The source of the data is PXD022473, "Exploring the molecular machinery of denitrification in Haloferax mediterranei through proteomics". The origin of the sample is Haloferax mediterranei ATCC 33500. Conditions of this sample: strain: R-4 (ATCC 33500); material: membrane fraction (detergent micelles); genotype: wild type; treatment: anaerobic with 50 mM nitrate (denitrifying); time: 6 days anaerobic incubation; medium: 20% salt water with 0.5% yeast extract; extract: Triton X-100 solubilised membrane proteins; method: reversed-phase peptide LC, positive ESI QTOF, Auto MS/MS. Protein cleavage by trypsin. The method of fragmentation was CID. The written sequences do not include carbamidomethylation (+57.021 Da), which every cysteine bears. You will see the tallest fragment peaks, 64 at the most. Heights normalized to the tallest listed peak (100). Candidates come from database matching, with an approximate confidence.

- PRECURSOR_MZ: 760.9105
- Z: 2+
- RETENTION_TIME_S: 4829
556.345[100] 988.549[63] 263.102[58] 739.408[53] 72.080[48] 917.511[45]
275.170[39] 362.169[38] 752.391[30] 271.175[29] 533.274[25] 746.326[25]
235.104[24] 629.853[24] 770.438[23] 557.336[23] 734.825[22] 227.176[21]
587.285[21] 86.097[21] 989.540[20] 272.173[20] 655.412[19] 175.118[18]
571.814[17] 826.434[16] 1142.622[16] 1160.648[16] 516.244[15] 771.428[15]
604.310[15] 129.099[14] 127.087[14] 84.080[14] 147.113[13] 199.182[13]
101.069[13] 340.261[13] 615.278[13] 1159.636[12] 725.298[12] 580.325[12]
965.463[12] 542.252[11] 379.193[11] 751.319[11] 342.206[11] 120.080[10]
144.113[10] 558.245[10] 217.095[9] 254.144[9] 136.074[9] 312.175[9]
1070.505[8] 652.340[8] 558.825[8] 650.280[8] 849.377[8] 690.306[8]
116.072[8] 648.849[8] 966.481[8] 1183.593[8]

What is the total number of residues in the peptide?
13 amino acid residues.

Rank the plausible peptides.
DFVK(carb)AFDVPAIQK
Probability: 0.90

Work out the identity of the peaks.
m/z 72.080: imm V
m/z 84.080: imm K-NH3
m/z 86.097: imm L/I
m/z 101.069: imm Q
m/z 120.080: imm F
m/z 147.113: y1
m/z 235.104: a2
m/z 263.102: b2
m/z 271.175: internal-VK(carb)
m/z 275.170: y2
m/z 362.169: b3
m/z 516.244: b4-NH3
m/z 533.274: b4
m/z 556.345: y5
m/z 571.814: y10-NH3++
m/z 580.325: y10++
m/z 587.285: b5-NH3
m/z 604.310: b5
m/z 629.853: y11++
m/z 655.412: y6
m/z 752.391: p-NH3++
m/z 770.438: y7
m/z 849.377: b7-NH3
m/z 917.511: y8
m/z 965.463: b8
m/z 988.549: y9
m/z 1142.622: y10-NH3
m/z 1159.636: y10
m/z 1160.648: y10 iso1

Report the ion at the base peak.
m/z: 556.345 | Ion: y5 | Description: the last 5 residues (PAIQK), charge 1+

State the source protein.
Nitrous-oxide reductase (nosZ, I3R9L6), residues 310 to 322.

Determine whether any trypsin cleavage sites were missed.
Zero missed sites.